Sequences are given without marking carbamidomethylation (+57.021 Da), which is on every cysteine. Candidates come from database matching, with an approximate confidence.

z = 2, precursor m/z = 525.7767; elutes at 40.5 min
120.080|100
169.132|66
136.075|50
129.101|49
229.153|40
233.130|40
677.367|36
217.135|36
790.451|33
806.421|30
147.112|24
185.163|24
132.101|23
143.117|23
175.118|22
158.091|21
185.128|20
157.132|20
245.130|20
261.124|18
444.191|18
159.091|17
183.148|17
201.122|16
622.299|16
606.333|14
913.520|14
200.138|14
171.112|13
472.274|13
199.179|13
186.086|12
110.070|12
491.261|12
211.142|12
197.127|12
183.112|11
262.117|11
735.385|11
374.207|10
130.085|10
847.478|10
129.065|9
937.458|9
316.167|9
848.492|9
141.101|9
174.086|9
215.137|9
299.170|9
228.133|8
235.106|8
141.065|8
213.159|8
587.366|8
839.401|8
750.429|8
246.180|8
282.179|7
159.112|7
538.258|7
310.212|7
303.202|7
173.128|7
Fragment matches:
y1+ +K 147.112
y2+ +V 246.180
y3+ +G 303.202
y5+ +GM 491.261
y6+ +M 622.299
y7+ +L 735.385
y8+ +A 806.421
y9+ +M 937.458
b2+ +LM 245.130
b3+ +A 316.167
y1-H2O+ 129.101
y1-NH3+ 130.085
y2-NH3+ 229.153
a2+ 217.135
Matches:
* LMALMGMGVK [99%]
Formula: C45H83N11O11S3
Explained intensity: 24%
Order taken from the database: G6-M7

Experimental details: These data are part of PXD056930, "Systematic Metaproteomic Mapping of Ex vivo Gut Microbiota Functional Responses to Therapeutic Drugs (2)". Experimental condition: organism: human gut metagenome; material: feces (ex vivo cultured gut microbiota). Proteins were proteolysed with trypsin. Instrument used: Orbitrap Exploris 480. Fragmentation used: HCD.